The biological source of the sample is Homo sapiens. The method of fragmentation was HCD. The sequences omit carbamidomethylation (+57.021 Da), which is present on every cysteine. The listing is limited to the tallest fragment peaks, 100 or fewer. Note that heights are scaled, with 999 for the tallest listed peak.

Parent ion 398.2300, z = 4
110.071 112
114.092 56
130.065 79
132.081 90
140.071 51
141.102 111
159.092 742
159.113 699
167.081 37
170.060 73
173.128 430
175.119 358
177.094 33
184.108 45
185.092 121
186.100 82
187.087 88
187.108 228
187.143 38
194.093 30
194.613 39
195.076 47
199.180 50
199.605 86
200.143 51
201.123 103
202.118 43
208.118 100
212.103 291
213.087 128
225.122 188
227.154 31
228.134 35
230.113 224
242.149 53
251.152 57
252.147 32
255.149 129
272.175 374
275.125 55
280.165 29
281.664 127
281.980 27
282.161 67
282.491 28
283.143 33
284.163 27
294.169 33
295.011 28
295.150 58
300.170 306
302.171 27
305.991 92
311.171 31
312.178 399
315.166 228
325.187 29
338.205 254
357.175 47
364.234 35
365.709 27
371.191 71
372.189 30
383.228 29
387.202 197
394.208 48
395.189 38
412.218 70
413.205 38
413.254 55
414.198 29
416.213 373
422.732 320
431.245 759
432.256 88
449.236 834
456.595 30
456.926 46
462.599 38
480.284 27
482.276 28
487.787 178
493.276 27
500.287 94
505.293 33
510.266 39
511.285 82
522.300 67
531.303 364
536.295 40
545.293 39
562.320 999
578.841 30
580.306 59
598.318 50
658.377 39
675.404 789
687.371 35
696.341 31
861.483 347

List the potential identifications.
SVQTLSLWLIHHR
Estimated confidence: confident, 99%

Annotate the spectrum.
* 562.32 = y4+
* 449.24 = y3+
* 675.40 = y5+
* 431.25 = y6++
* 159.09 = immonium W
* 159.11 = a2+
* 173.13 = int(LS-CO)
* 312.18 = y2+
* 272.18 = int(LW-CO)
* 416.21 = b4+
* 531.30 = y8++
* 175.12 = y1+
* 861.48 = y6+
* 422.73 = y6-NH3++
* 300.17 = int(LW)
* 212.10 = int(QT-H2O)
* 338.21 = y5++
* 187.11 = b2+
* 315.17 = b3+
* 230.11 = int(QT)
* 387.20 = int(SLW)
* 225.12 = y3++
* 487.79 = y7++
* 281.66 = y4++
* 110.07 = immonium H
* 201.12 = int(LS)
* 500.29 = int(LSLW)
* 511.29 = b5-H2O+
* 522.30 = y8-H2O++
* 295.15 = y2-NH3+
* 413.25 = int(LWL)
* 275.13 = int(HH)
* 598.32 = b6-H2O+
* 202.12 = int(QT-CO)
* 545.29 = y4-NH3+
* 658.38 = y5-NH3+
* 228.13 = int(VQ)
* 364.23 = int(LIH)
* 294.17 = y2-H2O+
* 578.84 = y9-H2O++
* 302.17 = int(TLS)

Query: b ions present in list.
b2, b3 and b4.

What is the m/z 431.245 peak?
m/z 431.245, ion y6++, the last 6 residues (WLIHHR), charge 2+.

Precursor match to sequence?
Calc. m/z 398.2282, error +4.5 ppm.

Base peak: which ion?
m/z 562.320 is labelled y4+, which refers to the last 4 residues (IHHR), charge 1+.